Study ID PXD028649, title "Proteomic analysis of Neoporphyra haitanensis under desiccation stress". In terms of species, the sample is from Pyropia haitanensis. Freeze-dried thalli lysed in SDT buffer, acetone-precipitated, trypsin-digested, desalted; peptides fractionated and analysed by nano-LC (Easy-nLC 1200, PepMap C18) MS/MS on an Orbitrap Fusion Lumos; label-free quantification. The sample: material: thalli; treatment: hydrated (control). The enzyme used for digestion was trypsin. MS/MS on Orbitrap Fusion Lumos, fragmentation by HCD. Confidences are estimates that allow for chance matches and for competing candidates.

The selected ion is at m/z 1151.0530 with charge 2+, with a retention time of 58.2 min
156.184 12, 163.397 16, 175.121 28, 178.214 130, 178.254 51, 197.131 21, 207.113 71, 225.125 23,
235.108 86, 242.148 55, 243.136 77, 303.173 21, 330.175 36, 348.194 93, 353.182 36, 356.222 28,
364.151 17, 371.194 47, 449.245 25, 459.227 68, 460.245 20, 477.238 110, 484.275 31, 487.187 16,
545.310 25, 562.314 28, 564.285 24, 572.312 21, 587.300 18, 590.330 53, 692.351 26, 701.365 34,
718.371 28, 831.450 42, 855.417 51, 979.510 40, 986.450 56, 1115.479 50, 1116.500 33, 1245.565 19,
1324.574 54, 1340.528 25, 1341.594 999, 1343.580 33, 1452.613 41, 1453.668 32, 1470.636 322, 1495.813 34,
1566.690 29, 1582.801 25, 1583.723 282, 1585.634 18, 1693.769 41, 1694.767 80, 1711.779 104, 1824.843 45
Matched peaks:
175.121 → y1 +R
303.173 → y2 +Q
564.285 → y4 +NF
692.351 → y5 +Q
855.417 → y6 +Y
986.450 → y7 +M
1115.479 → y8 +E
1341.594 → y10 +PE
1470.636 → y11 +E
1583.723 → y12 +L
1711.779 → y13 +Q
1824.843 → y14 +L
235.108 → b2 +SF
348.194 → b3 +L
477.238 → b4 +E
590.330 → b5 +L
718.371 → b6 +Q
831.450 → b7 +L
1324.574 → y10-NH3
1452.613 → y11-H2O
1566.690 → y12-NH3
1693.769 → y13-H2O
1694.767 → y13-NH3
330.175 → b3-H2O
459.227 → b4-H2O
572.312 → b5-H2O
207.113 → a2
225.125 → internal LE-H2O
242.148 → internal LQ
243.136 → internal LE
353.182 → internal ELQ-H2O
371.194 → internal ELQ
484.275 → internal LELQ
487.187 → internal PEEM
What it could be: {"SFLELQLEPEEMYQNFQR": "99%"}
Molecular formula: C103H153N25O33S
Precursor mass error: +5.7 ppm
Matched intensity: 82%
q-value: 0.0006
Observed mass: 2300.091 Da